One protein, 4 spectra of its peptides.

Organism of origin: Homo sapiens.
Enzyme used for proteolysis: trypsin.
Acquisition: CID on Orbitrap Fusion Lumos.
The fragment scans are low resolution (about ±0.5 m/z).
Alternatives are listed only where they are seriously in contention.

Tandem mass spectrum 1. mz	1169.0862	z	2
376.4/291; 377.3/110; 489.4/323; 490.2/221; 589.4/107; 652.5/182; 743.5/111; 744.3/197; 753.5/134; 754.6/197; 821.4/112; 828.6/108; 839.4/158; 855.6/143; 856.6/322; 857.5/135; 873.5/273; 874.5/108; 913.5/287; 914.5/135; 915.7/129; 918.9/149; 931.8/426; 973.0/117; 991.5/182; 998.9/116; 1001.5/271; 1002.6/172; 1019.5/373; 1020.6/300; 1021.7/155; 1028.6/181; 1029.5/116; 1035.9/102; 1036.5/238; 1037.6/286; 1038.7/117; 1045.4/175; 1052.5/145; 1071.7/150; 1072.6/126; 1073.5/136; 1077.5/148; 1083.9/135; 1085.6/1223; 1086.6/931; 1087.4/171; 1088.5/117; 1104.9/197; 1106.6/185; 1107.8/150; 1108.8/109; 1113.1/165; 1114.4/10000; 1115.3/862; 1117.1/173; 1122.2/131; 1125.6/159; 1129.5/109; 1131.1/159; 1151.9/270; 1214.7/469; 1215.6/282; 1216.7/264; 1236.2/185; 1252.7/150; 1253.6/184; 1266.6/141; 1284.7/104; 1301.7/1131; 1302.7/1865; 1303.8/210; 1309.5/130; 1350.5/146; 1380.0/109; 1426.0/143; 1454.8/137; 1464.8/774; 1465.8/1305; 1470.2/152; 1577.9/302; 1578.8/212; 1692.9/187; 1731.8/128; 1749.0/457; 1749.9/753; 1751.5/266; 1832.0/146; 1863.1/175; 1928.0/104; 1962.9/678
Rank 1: TFQVLGNLYSEGDC[Carbamidomethyl]TYLK[TMT6plex] (confident)
Peaks accounted for: 376.4 (y1); 489.4 (y2); 913.5 (y5); 1085.6 (y7); 1214.7 (y8); 1301.7 (y9); 1464.8 (y10); 1577.9 (y11); 1749.0 (y13); 931.8 (y14(2+)); 873.5 (b8); 1036.5 (b9); 856.6 (b8-NH3); 1019.5 (b9-NH3); 857.5 (b8-NH3+i); 874.5 (b8+i); 914.5 (y5+i); 1020.6 (b9-NH3+i); 1086.6 (y7+i); 1215.6 (y8+i); 1578.8 (y11+i)

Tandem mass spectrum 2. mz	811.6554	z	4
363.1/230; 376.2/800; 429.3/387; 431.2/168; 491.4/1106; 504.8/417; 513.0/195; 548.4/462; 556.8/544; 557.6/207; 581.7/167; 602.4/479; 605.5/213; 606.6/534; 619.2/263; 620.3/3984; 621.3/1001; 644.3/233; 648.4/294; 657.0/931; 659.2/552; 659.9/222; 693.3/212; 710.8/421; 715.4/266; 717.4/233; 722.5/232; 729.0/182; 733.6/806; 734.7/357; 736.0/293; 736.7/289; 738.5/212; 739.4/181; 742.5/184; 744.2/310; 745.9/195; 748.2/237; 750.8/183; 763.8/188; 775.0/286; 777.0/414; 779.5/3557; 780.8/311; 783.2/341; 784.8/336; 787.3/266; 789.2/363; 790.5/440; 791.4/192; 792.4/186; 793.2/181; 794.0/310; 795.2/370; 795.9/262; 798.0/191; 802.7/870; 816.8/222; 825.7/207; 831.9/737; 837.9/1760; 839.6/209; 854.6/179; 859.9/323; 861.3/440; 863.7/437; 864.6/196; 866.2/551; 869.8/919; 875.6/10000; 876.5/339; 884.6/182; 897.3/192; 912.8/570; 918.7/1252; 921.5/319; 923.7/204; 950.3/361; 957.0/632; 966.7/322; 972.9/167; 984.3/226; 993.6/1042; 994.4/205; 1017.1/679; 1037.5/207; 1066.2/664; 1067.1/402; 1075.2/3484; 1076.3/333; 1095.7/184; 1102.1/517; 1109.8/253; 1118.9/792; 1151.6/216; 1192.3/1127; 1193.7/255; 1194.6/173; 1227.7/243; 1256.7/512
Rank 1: DGK[TMT6plex]NNVAIAVTYNHDGSYSM[Oxidation]QIEDK[TMT6plex] (confident)
Peaks accounted for: 376.2 (y1); 491.4 (y2); 620.3 (y3); 733.6 (y4); 644.3 (b4); 993.6 (b17(2+)); 1075.2 (b18(2+)); 1192.3 (b20(2+)); 837.9 (b21(3+)); 875.6 (b22(3+)); 918.7 (b23(3+)); 602.4 (y3-H2O); 657.0 (b11(2+) or b17-H2O(3+)); 869.8 (b22-H2O(3+) or b22-NH3(3+)); 621.3 (y3+i); 734.7 (y4+i)

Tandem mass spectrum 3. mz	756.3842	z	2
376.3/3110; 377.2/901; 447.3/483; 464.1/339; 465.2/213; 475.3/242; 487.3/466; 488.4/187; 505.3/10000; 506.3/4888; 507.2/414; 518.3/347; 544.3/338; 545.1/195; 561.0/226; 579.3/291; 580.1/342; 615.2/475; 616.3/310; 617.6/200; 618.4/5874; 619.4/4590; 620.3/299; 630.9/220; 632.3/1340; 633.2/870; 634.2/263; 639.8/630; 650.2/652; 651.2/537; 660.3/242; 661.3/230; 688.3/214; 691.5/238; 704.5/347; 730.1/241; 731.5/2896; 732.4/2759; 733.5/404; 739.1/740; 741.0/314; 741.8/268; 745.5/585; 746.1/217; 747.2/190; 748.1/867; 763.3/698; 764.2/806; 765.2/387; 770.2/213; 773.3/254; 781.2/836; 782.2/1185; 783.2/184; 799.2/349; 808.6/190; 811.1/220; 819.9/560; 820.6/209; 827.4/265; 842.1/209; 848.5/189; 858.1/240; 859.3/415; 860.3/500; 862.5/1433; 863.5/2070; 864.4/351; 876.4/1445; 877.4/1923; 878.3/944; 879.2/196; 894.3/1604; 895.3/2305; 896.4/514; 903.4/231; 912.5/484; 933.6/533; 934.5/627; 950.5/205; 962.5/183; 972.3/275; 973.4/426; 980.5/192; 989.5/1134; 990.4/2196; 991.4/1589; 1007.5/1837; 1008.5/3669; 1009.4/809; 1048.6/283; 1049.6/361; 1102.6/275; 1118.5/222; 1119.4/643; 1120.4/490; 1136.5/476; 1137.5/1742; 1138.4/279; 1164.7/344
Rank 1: SFNDDAMLIEK[TMT6plex] (confident)
Peaks accounted for: 376.3 (y1); 505.3 (y2); 618.4 (y3); 731.5 (y4); 862.5 (y5); 933.6 (y6); 1048.6 (y7); 464.1 (b4); 579.3 (b5); 650.2 (b6); 781.2 (b7); 894.3 (b8); 1007.5 (b9); 1136.5 (b10); 487.3 (y2-H2O); 632.3 (b6-H2O); 763.3 (b7-H2O); 764.2 (b7-NH3); 876.4 (b8-H2O); 877.4 (b8-NH3); 989.5 (b9-H2O); 990.4 (b9-NH3); 1118.5 (b10-H2O); 1119.4 (b10-NH3); 377.2 (y1+i); 765.2 (b7-NH3+i); 878.3 (b8-NH3+i); 991.4 (b9-NH3+i); 1120.4 (b10-NH3+i)

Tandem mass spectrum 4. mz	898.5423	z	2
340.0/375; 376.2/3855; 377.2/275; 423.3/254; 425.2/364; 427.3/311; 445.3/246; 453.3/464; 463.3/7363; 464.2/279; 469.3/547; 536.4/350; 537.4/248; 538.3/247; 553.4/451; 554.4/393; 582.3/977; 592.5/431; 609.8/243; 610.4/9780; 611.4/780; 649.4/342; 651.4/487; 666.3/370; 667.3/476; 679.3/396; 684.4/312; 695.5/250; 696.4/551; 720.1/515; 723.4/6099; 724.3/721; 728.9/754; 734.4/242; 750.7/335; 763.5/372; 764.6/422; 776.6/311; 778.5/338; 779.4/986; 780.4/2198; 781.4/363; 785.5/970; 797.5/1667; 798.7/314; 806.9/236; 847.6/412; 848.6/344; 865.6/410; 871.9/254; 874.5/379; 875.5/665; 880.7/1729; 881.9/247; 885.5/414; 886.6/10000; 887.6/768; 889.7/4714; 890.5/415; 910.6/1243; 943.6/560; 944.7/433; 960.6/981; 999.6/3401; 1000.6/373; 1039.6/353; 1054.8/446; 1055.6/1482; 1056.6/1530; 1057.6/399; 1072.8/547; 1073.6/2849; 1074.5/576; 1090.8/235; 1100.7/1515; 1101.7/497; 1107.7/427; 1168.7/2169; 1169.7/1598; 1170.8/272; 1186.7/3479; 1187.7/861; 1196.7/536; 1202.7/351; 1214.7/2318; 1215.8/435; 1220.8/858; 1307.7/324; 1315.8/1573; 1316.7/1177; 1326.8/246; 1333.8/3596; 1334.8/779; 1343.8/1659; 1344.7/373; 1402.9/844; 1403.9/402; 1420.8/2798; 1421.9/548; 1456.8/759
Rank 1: LIILENTIYLFSK[TMT6plex] (confident)
Peaks accounted for: 376.2 (y1); 463.3 (y2); 610.4 (y3); 723.4 (y4); 886.6 (y5); 999.6 (y6); 1100.7 (y7); 1214.7 (y8); 1343.8 (y9); 1456.8 (y10); 785.5 (y11(2+)); 453.3 (b4); 582.3 (b5); 696.4 (b6); 797.5 (b7); 910.6 (b8); 1073.6 (b9); 1186.7 (b10); 1333.8 (b11); 1420.8 (b12); 445.3 (y2-H2O); 592.5 (y3-H2O); 1196.7 (y8-H2O); 1326.8 (y9-NH3); 779.4 (b7-H2O); 780.4 (b7-NH3); 1055.6 (b9-H2O); 1056.6 (b9-NH3); 1168.7 (b10-H2O); 1315.8 (b11-H2O); 1402.9 (b12-H2O); 889.7 (parent-H2O(2+)); 377.2 (y1+i); 464.2 (y2+i); 611.4 (y3+i); 724.3 (y4+i); 781.4 (b7-NH3+i); 887.6 (y5+i); 1000.6 (y6+i); 1057.6 (b9-NH3+i); 1074.5 (b9+i); 1101.7 (y7+i); 1187.7 (b10+i); 1215.8 (y8+i); 1316.7 (b11-H2O+i); 1334.8 (b11+i); 1344.7 (y9+i); 1421.9 (b12+i)

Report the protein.
Methylcrotonoyl-CoA carboxylase subunit alpha, mitochondrial (MCCC1, Q96RQ3).

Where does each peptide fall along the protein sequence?
SFNDDAMLIEK (238-248), DGKNNVAIAVTYNHDGSYSMQIEDK (557-581), TFQVLGNLYSEGDCTYLK (582-599), LIILENTIYLFSK (611-623).

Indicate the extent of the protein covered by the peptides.
67 out of 725 residues (9%).